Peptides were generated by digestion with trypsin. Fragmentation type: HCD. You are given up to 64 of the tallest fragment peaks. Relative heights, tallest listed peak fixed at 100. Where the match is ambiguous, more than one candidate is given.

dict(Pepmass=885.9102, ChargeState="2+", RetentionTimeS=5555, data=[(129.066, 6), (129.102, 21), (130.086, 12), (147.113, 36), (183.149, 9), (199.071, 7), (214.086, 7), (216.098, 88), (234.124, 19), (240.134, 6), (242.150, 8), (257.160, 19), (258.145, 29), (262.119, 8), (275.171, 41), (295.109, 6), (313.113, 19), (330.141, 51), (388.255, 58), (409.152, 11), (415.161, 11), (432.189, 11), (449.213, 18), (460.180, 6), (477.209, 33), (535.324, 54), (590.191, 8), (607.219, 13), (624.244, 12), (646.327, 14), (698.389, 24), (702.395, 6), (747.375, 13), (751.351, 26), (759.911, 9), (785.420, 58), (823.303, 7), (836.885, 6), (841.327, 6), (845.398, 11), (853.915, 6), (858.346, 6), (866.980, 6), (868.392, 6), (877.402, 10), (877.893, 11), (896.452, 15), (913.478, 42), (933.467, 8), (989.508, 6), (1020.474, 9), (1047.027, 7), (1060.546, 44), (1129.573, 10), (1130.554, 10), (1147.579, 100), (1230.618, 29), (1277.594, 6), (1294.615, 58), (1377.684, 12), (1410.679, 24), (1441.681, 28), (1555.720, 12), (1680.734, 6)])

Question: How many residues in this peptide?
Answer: 14 residues in total.

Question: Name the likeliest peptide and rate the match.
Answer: TNNFM(+15.99)SFQSYFLQK
Probability: 0.99

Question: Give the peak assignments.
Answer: y1 (147.113), y2 (275.171), y3 (388.255), y4 (535.324), y5 (698.389), y6 (785.420), y7 (913.478), y8 (1060.546), y9 (1147.579), y10 (1294.615), y11 (1441.681), y12 (1555.720), b2 (216.098), b3 (330.141), b4 (477.209), b5 (624.244), b7 (858.346), y1-H2O (129.102), y1-NH3 (130.086), y2-H2O (257.160), y2-NH3 (258.145), y7-NH3 (896.452), y9-H2O (1129.573), y9-NH3 (1130.554), y10-CH4SO (1230.618), y10-NH3 (1277.594), y11-CH4SO (1377.684), b2-NH3 (199.071), b3-NH3 (313.113), b4-NH3 (460.180), b5-NH3 (607.219), b7-NH3 (841.327), a4 (449.213), p-CH4SO++ (853.915), p-NH3++ (877.402), int NF-CO (234.124), int LQ (242.150), int NF (262.119), int FM(+15.99) (295.109), int NFM(+15.99) (409.152)

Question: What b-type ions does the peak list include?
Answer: b2, b3, b4, b5 and b7.